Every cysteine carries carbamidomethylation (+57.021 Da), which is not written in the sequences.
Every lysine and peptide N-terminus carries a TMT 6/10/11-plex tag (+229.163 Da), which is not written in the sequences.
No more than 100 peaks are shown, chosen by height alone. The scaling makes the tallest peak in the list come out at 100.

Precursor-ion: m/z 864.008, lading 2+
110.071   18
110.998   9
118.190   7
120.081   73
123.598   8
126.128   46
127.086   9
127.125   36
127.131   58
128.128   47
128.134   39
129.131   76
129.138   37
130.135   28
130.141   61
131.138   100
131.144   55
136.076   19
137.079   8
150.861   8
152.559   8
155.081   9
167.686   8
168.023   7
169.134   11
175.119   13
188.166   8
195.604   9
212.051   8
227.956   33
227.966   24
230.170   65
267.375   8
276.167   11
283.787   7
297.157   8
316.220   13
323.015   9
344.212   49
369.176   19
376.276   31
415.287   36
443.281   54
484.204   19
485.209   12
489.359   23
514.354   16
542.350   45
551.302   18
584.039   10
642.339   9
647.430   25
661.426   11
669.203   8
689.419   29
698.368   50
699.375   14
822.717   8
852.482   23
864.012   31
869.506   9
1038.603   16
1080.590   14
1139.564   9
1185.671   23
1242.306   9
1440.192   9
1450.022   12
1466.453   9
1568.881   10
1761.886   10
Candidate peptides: {"NVVFYLDSALK": "secure"}
PTMs: only the fixed ones
Monoisotopic mass: 1726.0071 Da
Bonds covered: 8 of 10
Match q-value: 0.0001
Protein match: Tetratricopeptide repeat protein 2 (Tpr2, Q9V3W1)
Position in protein: 181-191
Taxon: Drosophila melanogaster
Residues the ladder does not order: L6-D7, S8-A9
Ions assigned: 376.276 = y1; 489.359 = y2; 647.430 = y4; 1038.603 = y7; 1185.671 = y8; 344.212 = b1; 443.281 = b2; 542.350 = b3; 689.419 = b4; 852.482 = b5; 1080.590 = b7; 316.220 = a1; 415.287 = a2; 514.354 = a3; 661.426 = a4; 864.012 = precursor^2+; 120.081 = imm. F; 136.076 = imm. Y; 230.170 = cleaved tag; 126.128 = reporter; 127.125 = reporter; 127.131 = reporter; 128.128 = reporter; 128.134 = reporter; 129.131 = reporter; 129.138 = reporter; 130.135 = reporter; 130.141 = reporter; 131.138 = reporter; 131.144 = reporter

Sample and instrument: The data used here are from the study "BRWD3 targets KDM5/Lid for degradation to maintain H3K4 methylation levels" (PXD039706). The analysed material came from Drosophila melanogaster. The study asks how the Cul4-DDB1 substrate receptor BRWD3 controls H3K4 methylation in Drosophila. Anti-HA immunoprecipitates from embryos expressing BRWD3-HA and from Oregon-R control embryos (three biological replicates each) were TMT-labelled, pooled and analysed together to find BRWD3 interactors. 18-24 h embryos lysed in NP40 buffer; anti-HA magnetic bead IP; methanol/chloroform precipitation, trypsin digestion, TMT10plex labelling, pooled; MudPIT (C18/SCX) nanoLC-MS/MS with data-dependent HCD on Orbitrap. Sample conditions: material: embryos; time: 18-24 h after egg laying; extract: anti-HA immunoprecipitation; mixed conditions: BRWD3-HA IP and Oregon-R control IP, 3 replicates each. Proteolysis was carried out with trypsin. The fragmentation method was HCD, and the measurements were made on Orbitrap Fusion.